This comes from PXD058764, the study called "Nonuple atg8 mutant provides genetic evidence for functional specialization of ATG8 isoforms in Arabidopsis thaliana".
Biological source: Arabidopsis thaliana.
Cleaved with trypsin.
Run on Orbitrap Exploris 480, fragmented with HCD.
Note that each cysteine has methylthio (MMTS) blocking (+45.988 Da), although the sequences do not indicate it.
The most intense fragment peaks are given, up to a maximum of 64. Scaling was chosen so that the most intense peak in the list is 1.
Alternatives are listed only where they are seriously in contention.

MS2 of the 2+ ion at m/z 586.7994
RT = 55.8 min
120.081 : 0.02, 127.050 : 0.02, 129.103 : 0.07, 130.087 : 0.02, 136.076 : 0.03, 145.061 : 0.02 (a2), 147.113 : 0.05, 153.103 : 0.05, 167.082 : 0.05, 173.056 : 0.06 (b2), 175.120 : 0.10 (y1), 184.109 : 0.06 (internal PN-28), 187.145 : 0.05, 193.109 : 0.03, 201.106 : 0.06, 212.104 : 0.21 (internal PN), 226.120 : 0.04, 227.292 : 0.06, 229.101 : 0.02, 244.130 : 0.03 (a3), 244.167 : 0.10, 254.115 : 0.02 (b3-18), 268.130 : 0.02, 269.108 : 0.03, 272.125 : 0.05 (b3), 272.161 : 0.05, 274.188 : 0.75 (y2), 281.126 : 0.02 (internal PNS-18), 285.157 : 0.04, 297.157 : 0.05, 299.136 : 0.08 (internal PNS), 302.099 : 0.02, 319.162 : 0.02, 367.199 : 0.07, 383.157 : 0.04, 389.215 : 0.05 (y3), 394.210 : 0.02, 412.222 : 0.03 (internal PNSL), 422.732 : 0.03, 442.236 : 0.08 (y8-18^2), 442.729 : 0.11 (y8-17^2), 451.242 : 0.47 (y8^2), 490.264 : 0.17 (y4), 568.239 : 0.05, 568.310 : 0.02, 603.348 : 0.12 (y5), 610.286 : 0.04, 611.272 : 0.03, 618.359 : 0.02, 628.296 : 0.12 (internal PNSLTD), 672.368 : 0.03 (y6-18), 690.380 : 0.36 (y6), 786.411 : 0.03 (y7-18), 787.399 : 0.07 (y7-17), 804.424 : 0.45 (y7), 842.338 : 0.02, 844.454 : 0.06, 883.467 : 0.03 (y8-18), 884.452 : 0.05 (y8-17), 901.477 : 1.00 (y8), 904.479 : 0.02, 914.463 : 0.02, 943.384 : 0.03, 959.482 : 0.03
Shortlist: {"GDVPNSLTDVR": 0.99}
Mods: none
Molecular formula: C48H81N15O19
Theoretical neutral mass: 1171.5833 Da
Matched intensity: 77%
Bonds covered: 9 of 10
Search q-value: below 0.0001
Stretches of unproven order: G1-D2